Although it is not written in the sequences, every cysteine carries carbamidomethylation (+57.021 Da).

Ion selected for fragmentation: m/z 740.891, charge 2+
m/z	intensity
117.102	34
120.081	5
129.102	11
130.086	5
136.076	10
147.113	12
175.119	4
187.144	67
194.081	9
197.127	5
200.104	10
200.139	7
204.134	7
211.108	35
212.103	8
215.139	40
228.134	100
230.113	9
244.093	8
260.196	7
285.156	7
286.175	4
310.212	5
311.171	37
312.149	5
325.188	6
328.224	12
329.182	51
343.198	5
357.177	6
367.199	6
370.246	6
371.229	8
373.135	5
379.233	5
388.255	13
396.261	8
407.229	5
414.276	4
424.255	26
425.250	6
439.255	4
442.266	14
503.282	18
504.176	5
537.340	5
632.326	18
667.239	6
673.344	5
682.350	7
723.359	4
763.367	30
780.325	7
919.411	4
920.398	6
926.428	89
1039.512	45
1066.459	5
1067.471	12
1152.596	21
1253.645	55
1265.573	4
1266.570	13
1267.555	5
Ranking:
#1 VQTLIYMEDQLK | secure, 99%
Matched intensity: 81%
Bonds covered: 10 of 11
Order taken from the database: V1-Q2
Peak assignments: 147.113 (y1); 260.196 (y2); 388.255 (y3); 503.282 (y4); 632.326 (y5); 763.367 (y6); 926.428 (y7); 1039.512 (y8); 1152.596 (y9); 1253.645 (y10); 228.134 (b2); 329.182 (b3); 442.266 (b4); 129.102 (y1-H2O); 130.086 (y1-NH3); 370.246 (y3-H2O); 371.229 (y3-NH3); 682.350 (y11-H2O²⁺); 211.108 (b2-NH3); 311.171 (b3-H2O); 424.255 (b4-H2O); 537.340 (b5-H2O); 200.139 (a2); 187.144 (internal TL-CO); 197.127 (internal TL-H2O); 212.103 (internal QT-H2O); 215.139 (internal TL); 230.113 (internal QT); 244.093 (internal DQ); 310.212 (internal TLI-H2O); 325.188 (internal QTL-H2O); 328.224 (internal TLI); 343.198 (internal QTL); 357.177 (internal DQL); 373.135 (internal EDQ); 504.176 (internal MEDQ); 136.076 (immonium Y)

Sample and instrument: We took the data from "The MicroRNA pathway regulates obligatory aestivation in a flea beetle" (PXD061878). Origin (species): Psylliodes chrysocephalus. Sample conditions: material: whole body, adult females (pool of 4). The sample was digested using trypsin. Run on Q Exactive, fragmented with HCD.